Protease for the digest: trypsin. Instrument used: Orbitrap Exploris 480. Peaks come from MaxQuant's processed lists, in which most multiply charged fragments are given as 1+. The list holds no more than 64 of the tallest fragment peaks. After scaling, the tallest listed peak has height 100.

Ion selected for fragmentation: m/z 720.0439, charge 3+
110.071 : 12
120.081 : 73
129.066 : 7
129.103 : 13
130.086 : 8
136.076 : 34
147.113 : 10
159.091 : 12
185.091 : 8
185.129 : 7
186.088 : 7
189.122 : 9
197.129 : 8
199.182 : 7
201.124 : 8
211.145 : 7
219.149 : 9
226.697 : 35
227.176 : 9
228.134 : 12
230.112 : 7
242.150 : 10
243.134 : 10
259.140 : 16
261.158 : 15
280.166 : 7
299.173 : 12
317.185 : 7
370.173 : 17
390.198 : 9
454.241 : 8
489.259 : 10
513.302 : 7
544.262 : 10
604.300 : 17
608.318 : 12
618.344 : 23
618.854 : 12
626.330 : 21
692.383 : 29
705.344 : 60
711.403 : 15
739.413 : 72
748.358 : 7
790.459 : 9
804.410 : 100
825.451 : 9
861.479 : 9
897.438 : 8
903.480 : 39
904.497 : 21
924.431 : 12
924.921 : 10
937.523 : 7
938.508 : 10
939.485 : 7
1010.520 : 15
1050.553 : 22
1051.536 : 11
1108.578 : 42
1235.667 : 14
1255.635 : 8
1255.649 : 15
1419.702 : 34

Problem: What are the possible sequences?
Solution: PWGITALPSGQFVVTDVEGGK, probability 0.99

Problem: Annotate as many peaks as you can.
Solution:
120.081: immonium F
129.103: y(1)-H2O
130.086: y(1)-NH3
147.113: y(1)
159.091: immonium W
185.091: internal PS
185.129: internal AL
186.088: internal GQ
201.124: internal VT
211.145: internal LP
261.158: y(3)
370.173: internal PSGQ
390.198: y(4)
454.241: b(4)
604.300: y(6)
608.318: b(6)-H2O
626.330: b(6)
705.344: y(7)
739.413: b(7)
804.410: y(8)
903.480: y(9)
1050.553: y(10)
1108.578: b(11)
1255.649: b(12)
1419.702: y(14)

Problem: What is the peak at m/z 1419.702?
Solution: You are looking at y(14) at m/z 1419.702, which corresponds to the last 14 residues (PSGQFVVTDVEGGK), charge 1+.